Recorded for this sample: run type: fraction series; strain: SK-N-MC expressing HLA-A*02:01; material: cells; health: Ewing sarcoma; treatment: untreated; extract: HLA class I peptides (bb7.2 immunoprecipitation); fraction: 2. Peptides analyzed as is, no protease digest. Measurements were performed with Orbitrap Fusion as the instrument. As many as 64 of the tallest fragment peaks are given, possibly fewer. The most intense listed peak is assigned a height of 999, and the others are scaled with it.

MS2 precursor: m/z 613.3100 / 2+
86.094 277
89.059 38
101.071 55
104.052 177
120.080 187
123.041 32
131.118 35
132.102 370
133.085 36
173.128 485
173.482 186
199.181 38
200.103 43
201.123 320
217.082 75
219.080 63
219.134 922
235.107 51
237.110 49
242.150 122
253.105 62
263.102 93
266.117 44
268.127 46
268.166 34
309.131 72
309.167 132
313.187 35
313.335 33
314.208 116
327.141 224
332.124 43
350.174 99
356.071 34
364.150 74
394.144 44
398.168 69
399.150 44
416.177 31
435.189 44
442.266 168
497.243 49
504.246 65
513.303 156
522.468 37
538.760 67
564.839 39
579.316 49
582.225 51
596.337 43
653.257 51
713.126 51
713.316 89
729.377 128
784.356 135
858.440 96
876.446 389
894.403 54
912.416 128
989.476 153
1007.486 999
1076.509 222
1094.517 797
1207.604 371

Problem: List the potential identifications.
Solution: SLLQATDFMSL
Estimated confidence: 99%

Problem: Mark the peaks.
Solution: 1007.486 is b9, 219.134 is y2, 1094.517 is b10, 173.128 is a2, 876.446 is b8, 132.102 is y1, 201.123 is b2, 86.094 is immonium L/I, 1076.509 is b10-18, 120.080 is immonium F, 104.052 is immonium M, 442.266 is b4, 513.303 is b5, 989.476 is b9-18, 784.356 is y7, 729.377 is b7, 912.416 is y8, 242.150 is int(LQ), 314.208 is b3, 350.174 is y3, 858.440 is b8-18, 263.102 is int(DF), 713.316 is y6, 217.082 is int(TD), 364.150 is int(TDF), 219.080 is int(MS), 101.071 is immonium Q, 894.403 is y8-18, 235.107 is int(DF-28), 497.243 is y4, 435.189 is int(ATDF), 394.144 is int(DFM), 200.103 is int(QA), 596.337 is b6-18, 313.187 is int(LQA), 416.177 is int(QATD)

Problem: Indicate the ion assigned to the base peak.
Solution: The signal at m/z 1007.486 is annotated b9: the first 9 residues (SLLQATDFM), charge 1+.

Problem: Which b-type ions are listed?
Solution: b2, b3, b4, b5, b7, b8, b9 and b10.